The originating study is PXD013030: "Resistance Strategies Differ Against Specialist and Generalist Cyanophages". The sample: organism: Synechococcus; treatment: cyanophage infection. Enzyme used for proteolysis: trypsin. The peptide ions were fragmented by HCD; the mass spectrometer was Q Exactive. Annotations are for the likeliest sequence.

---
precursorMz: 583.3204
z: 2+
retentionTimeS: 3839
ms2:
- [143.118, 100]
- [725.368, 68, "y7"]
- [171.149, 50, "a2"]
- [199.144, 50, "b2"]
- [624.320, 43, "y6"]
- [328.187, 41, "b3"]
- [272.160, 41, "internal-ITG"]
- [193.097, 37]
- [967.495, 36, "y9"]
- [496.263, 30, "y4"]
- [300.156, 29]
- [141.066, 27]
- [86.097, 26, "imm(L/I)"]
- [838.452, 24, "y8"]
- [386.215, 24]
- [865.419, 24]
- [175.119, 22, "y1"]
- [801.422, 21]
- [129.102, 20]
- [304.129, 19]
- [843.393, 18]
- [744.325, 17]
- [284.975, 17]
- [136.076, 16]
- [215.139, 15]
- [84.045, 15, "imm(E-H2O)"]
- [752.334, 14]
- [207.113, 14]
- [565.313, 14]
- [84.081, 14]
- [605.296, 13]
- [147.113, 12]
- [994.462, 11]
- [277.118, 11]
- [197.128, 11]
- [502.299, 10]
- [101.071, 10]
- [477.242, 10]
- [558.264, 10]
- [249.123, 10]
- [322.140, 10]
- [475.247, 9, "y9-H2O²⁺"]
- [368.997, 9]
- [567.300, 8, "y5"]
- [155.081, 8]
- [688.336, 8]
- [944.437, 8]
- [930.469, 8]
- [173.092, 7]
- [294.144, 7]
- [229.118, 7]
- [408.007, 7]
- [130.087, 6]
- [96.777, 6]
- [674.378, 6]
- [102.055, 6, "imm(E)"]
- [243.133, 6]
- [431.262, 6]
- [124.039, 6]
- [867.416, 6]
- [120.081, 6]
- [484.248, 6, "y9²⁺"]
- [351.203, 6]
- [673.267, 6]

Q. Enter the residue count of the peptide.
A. Residues: 11.

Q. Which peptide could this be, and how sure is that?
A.
#1 VVEITGAPSHR	very strong

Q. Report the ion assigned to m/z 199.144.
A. The identity of the m/z 199.144 peak is b2: the first 2 residues (VV), charge 1+.

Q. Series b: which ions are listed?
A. b2 and b3.

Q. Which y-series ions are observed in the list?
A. y1, y4, y5, y6, y7, y8 and y9.